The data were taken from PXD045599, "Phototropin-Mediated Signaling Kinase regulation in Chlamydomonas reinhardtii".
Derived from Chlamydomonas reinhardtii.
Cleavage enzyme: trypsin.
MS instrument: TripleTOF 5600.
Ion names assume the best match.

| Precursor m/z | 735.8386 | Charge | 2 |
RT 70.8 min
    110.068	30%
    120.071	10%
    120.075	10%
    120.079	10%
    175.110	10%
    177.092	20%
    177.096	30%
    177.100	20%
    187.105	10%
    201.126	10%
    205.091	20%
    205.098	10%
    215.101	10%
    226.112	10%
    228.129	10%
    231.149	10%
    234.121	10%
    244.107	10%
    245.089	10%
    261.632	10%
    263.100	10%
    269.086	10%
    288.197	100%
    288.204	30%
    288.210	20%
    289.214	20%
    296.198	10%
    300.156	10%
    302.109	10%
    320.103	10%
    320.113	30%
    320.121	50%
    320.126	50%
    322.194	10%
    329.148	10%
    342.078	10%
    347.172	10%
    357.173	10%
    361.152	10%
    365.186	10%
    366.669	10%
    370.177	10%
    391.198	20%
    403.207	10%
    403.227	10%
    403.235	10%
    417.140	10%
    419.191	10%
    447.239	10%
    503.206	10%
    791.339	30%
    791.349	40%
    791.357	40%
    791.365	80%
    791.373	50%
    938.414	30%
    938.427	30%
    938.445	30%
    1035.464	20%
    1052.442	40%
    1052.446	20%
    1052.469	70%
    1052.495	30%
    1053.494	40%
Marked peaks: 288.204: y2 +IR, 403.227: y3 +D, 791.349: y7, 938.427: y8 +F, 1052.469: y9 +N, 205.098: b2 +GF, 320.126: b3 +D, 419.191: b4 +V, 177.100: a2, 391.198: a4, 329.148: internal DVN, 120.079: imm F
Top candidate: GFDVNFGSEDDIR
ID confidence: 0.99
Elemental formula: C63H91N17O24; Matched intensity: 23%; Cleavages seen: 7 of 12; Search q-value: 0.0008; Source protein: RRM domain-containing protein (CHLRE_06g275100v5, A0A2K3DNK6); Protein's organism: Chlamydomonas reinhardtii; Measured neutral mass: 1469.663 Da